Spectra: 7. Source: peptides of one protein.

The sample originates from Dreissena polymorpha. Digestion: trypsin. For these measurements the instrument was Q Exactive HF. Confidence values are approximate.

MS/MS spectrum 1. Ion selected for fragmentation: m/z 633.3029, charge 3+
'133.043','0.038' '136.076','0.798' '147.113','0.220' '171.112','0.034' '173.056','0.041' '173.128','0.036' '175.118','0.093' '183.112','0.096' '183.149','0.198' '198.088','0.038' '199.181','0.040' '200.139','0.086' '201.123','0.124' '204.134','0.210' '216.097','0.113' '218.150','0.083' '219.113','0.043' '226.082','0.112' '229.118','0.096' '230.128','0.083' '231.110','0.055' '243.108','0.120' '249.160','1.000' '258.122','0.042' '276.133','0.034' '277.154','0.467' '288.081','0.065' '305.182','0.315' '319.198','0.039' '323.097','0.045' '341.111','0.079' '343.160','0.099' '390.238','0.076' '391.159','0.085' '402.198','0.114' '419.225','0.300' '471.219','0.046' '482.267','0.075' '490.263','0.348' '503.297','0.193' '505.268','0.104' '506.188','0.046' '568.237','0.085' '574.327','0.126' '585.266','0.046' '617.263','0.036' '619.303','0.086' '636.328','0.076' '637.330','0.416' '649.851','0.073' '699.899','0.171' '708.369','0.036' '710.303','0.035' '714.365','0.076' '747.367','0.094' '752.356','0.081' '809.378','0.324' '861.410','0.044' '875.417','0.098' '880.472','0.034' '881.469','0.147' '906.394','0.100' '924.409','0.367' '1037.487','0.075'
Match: YILDNQNLDGDFANTGK
Posterior probability: 99%
Ions assigned: 147.11 (y(1) +K), 204.13 (y(2) +G), 305.18 (y(3) +T), 419.23 (y(4) +N), 490.26 (y(5) +A), 637.33 (y(6) +F), 752.36 (y(7) +D), 809.38 (y(8) +G), 924.41 (y(9) +D), 1037.49 (y(10) +L), 277.15 (b(2) +YI), 390.24 (b(3) +L), 505.27 (b(4) +D), 619.30 (b(5) +N), 747.37 (b(6) +Q), 861.41 (b(7) +N), 402.20 (y(4)-NH3), 906.39 (y(9)-H2O), 249.16 (a(2)), 173.06 (internal DG), 198.09 (internal NT-H2O), 201.12 (internal LD-CO), 216.10 (internal NT), 219.11 (internal FA), 229.12 (internal LD), 243.11 (internal NQ), 288.08 (internal DGD), 343.16 (internal LDN), 391.16 (internal GDFA), 471.22 (internal LDNQ), 136.08 (immonium Y)

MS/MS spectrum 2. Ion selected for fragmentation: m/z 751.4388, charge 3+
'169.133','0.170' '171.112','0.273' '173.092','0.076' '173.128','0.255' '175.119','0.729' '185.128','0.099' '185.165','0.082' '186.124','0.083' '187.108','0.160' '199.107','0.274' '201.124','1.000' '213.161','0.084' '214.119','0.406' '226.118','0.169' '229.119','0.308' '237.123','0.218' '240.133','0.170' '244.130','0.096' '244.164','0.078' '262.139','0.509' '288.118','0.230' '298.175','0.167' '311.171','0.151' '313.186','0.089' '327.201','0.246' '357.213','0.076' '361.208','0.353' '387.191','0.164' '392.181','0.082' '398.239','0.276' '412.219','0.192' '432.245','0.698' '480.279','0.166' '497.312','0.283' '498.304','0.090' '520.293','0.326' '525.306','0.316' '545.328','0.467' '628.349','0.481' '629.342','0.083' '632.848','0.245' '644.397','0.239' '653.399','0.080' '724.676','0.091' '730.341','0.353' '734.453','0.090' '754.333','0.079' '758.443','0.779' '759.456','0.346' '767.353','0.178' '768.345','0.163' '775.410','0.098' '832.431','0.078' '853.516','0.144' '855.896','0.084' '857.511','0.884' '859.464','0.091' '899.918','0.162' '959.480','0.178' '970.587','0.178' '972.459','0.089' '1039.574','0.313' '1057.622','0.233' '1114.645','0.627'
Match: TPVNLKVTADVGSLVNVLAVDK
Posterior probability: 90%
Ions assigned: 262.14 (y(2) +DK), 361.21 (y(3) +V), 432.25 (y(4) +A), 545.33 (y(5) +L), 644.40 (y(6) +V), 758.44 (y(7) +N), 857.51 (y(8) +V), 970.59 (y(9) +L), 1057.62 (y(10) +S), 1114.65 (y(11) +G), 199.11 (b(2) +TP), 298.18 (b(3) +V), 412.22 (b(4) +N), 525.31 (b(5) +L), 653.40 (b(6) +K), 327.20 (b(6) 2+), 853.52 (b(8) +VT), 1039.57 (b(10) +AD), 520.29 (b(10) 2+), 244.13 (y(2)-H2O), 734.45 (b(7)-H2O), 632.85 (b(13)-H2O 2+), 171.11 (a(2)), 173.09 (internal TA), 173.13 (internal VT-CO), 185.13 (internal LA), 185.17 (internal LV-CO), 186.12 (internal VN-CO), 201.12 (internal VT), 213.16 (internal LV), 214.12 (internal VN), 288.12 (internal TAD), 311.17 (internal PVN), 313.19 (internal VNV), 357.21 (internal VGSL), 398.24 (internal NVLA)

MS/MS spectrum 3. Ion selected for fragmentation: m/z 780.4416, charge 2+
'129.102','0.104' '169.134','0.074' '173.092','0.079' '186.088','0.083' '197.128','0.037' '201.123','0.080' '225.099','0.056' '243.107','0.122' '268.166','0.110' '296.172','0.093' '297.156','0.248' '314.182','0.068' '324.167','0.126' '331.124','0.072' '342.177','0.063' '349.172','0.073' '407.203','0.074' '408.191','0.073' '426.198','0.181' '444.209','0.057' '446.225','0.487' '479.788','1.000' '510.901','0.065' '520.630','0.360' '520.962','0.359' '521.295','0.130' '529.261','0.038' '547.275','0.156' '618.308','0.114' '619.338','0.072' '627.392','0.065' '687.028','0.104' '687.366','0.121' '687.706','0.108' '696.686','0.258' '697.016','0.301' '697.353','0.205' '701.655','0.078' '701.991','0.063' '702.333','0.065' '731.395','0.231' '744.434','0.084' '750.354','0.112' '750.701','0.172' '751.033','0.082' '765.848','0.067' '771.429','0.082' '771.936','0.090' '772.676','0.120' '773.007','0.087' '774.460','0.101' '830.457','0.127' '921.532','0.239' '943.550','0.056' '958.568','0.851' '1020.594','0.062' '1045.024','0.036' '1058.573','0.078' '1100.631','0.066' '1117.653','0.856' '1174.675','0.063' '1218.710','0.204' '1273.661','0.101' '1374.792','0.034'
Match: QGGVTPVFFNIRPK
Posterior probability: 99%
Ions assigned: 627.39 (y(5)), 774.46 (y(6) +F), 921.53 (y(7) +F), 1020.59 (y(8) +V), 1117.65 (y(9) +P), 1218.71 (y(10) +T), 1374.79 (y(12) +GV), 186.09 (b(2) +QG), 243.11 (b(3) +G), 342.18 (b(4) +V), 129.10 (y(1)-H2O), 1100.63 (y(9)-NH3), 225.10 (b(3)-H2O), 324.17 (b(4)-H2O), 426.20 (b(5)-NH3), 314.18 (a(4)), 771.43 (precursor-H2O 2+), 771.94 (precursor-H2O 2+ M+1)
Probably co-isolated: ATISQDLVLATPSDK, 2+, precursor 779.92. Ions: 173.09 (b(2)), 349.17 (y(3)), 446.23 (y(4)), 547.28 (y(5)), 618.31 (y(6)), 731.40 (y(7)), 830.46 (y(8)), 943.55 (y(9)), 1058.57 (y(10)), 1273.66 (y(12))

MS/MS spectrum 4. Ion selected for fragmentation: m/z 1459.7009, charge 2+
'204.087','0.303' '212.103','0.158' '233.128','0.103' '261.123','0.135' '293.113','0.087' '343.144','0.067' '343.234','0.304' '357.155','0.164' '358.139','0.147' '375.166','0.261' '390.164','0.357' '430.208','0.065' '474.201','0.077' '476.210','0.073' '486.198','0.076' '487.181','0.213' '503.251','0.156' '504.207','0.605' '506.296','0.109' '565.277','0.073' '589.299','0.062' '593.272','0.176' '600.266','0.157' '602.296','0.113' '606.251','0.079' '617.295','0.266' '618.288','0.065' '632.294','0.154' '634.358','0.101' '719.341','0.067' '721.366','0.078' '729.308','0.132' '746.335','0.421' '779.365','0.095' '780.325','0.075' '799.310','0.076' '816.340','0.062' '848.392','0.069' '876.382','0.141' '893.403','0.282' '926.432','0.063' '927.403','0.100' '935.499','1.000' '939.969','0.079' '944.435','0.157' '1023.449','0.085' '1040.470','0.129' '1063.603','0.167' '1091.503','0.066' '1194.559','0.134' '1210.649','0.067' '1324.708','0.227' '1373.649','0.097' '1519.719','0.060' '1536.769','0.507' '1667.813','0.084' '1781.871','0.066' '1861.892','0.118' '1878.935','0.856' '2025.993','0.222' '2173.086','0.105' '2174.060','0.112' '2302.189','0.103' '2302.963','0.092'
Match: NPYEIEFFPNMPDNFKPGFGAYPVK
Posterior probability: 99%
Ions assigned: 343.23 (y(3) +PVK), 506.30 (y(4) +Y), 634.36 (y(6) +GA), 935.50 (y(9) +PGF), 1063.60 (y(10) +K), 1210.65 (y(11) +F), 1324.71 (y(12) +N), 1536.77 (y(14) +PD), 1667.81 (y(15) +M), 1781.87 (y(16) +N), 1878.94 (y(17) +P), 939.97 (y(17) 2+), 2025.99 (y(18) +F), 2173.09 (y(19) +F), 212.10 (b(2) +NP), 375.17 (b(3) +Y), 504.21 (b(4) +E), 617.30 (b(5) +I), 746.34 (b(6) +E), 893.40 (b(7) +F), 1040.47 (b(8) +F), 1861.89 (y(17)-NH3), 357.16 (b(3)-H2O), 358.14 (b(3)-NH3), 486.20 (b(4)-H2O), 487.18 (b(4)-NH3), 600.27 (b(5)-NH3), 729.31 (b(6)-NH3), 876.38 (b(7)-NH3), 1023.45 (b(8)-NH3), 589.30 (a(5)), 233.13 (internal PY-CO), 261.12 (internal PY), 293.11 (internal YE), 343.14 (internal PNM), 390.16 (internal PYE), 430.21 (internal PGFGA), 474.20 (internal PDNF), 503.25 (internal PYEI), 593.27 (internal PGFGAY), 602.30 (internal PDNFK), 632.29 (internal PYEIE), 779.37 (internal PYEIEF)

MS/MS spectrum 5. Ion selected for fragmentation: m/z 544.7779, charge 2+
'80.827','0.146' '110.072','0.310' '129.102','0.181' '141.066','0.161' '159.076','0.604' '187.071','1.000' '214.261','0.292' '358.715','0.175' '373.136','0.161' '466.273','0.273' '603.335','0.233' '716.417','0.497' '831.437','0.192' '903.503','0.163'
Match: GEADIHYRK
Posterior probability: 99%
Ions assigned: 466.27 (y(3) +YRK), 603.34 (y(4) +H), 716.42 (y(5) +I), 358.72 (y(5) 2+), 831.44 (y(6) +D), 187.07 (b(2) +GE), 373.14 (b(4) +AD), 129.10 (y(1)-H2O), 159.08 (a(2)), 110.07 (immonium H)

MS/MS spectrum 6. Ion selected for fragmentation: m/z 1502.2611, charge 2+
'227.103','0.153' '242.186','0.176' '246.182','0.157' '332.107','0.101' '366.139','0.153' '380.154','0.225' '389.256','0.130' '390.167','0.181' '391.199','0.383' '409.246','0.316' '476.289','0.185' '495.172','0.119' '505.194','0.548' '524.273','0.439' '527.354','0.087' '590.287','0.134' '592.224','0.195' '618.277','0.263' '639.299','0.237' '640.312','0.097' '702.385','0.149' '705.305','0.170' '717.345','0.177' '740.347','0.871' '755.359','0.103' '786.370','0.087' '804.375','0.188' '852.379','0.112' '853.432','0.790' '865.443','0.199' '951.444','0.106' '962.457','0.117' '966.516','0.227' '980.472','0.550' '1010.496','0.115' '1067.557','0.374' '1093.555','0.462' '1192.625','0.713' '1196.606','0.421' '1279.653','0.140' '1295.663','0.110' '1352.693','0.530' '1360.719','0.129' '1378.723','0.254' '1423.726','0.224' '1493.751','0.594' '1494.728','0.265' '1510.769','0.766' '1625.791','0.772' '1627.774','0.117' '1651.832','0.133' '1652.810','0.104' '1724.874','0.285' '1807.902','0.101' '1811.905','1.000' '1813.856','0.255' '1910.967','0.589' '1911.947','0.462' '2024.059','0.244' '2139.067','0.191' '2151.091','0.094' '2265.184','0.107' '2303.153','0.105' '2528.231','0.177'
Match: LKFSPEYDIVSVDSAGVETIITDDYVK
Posterior probability: 99%
Ions assigned: 246.18 (y(2) +VK), 409.25 (y(3) +Y), 524.27 (y(4) +D), 639.30 (y(5) +D), 740.35 (y(6) +T), 853.43 (y(7) +I), 966.52 (y(8) +I), 1067.56 (y(9) +T), 1196.61 (y(10) +E), 1295.66 (y(11) +V), 1352.69 (y(12) +G), 1423.73 (y(13) +A), 1510.77 (y(14) +S), 1625.79 (y(15) +D), 1724.87 (y(16) +V), 1811.91 (y(17) +S), 1910.97 (y(18) +V), 2024.06 (y(19) +I), 2139.07 (y(20) +D), 2528.23 (y(23) +PEY), 242.19 (b(2) +LK), 389.26 (b(3) +F), 476.29 (b(4) +S), 702.39 (b(6) +PE), 865.44 (b(7) +Y), 980.47 (b(8) +D), 1093.56 (b(9) +I), 1192.63 (b(10) +V), 1279.65 (b(11) +S), 1378.72 (b(12) +V), 1493.75 (b(13) +D), 1651.83 (b(15) +SA), 1807.90 (b(17) +GV), 2151.09 (b(20) +ETI), 962.46 (b(8)-H2O), 1360.72 (b(12)-H2O), 1010.50 (b(19)-H2O 2+), 227.10 (internal PE), 332.11 (internal TDD), 390.17 (internal PEY), 495.17 (internal TDDY), 505.19 (internal PEYD), 618.28 (internal PEYDI), 717.35 (internal PEYDIV)

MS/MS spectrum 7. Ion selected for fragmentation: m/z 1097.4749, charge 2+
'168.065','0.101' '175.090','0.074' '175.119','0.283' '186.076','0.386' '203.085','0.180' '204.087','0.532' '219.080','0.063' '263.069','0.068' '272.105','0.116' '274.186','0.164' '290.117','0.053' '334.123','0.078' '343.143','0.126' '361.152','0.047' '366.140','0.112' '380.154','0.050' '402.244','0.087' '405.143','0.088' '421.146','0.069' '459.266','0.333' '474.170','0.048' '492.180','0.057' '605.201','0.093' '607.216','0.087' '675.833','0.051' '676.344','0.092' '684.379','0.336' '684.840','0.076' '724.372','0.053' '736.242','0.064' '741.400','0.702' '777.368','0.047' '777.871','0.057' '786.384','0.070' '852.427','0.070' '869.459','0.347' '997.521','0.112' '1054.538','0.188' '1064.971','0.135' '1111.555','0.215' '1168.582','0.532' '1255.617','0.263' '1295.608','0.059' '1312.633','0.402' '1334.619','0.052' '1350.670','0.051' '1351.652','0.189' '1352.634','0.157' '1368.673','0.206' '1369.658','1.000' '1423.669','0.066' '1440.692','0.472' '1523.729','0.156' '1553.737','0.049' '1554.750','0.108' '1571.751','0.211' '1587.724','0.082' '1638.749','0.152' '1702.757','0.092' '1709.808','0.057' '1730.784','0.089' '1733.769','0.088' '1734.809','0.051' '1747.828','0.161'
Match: MAMSADM[Oxidation]AGGSGGGQQGPQGQVR
Posterior probability: 98%
Ions assigned: 175.12 (y(1) +R), 274.19 (y(2) +V), 402.24 (y(3) +Q), 459.27 (y(4) +G), 684.38 (y(6) +PQ), 741.40 (y(7) +G), 869.46 (y(8) +Q), 997.52 (y(9) +Q), 1054.54 (y(10) +G), 1111.56 (y(11) +G), 1168.58 (y(12) +G), 1255.62 (y(13) +S), 1312.63 (y(14) +G), 1369.66 (y(15) +G), 1440.69 (y(16) +A), 1587.72 (y(17) +M[Oxidation]), 1702.76 (y(18) +D), 203.09 (b(2) +MA), 334.12 (b(3) +M), 607.22 (b(6) +SAD), 724.37 (y(7)-NH3), 852.43 (y(8)-NH3), 1295.61 (y(14)-NH3), 1351.65 (y(15)-H2O), 1352.63 (y(15)-NH3), 1423.67 (y(16)-NH3), 1523.73 (y(17)-CH4SO), 1638.75 (y(18)-CH4SO), 736.24 (b(7)-H2O), 175.09 (a(2)), 219.08 (internal MS), 263.07 (internal DM[Oxidation]), 272.11 (internal AMS-H2O), 290.12 (internal AMS), 361.15 (internal AMSA), 405.14 (internal MSAD)

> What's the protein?
Uncharacterized protein (DPMN_108715, A0A9D4K9F4).

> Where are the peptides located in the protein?
GEADIHYRK (369-377), NPYEIEFFPNMPDNFKPGFGAYPVK (378-402), TPVNLKVTADVGSLVNVLAVDK (619-640), MAMSADMAGGSGGGQQGPQGQVR (729-751), LKFSPEYDIVSVDSAGVETIITDDYVK (849-875), QGGVTPVFFNIRPK (881-894), YILDNQNLDGDFANTGK (1075-1091).

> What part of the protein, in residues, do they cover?
137 of 1146 residues; coverage 12%.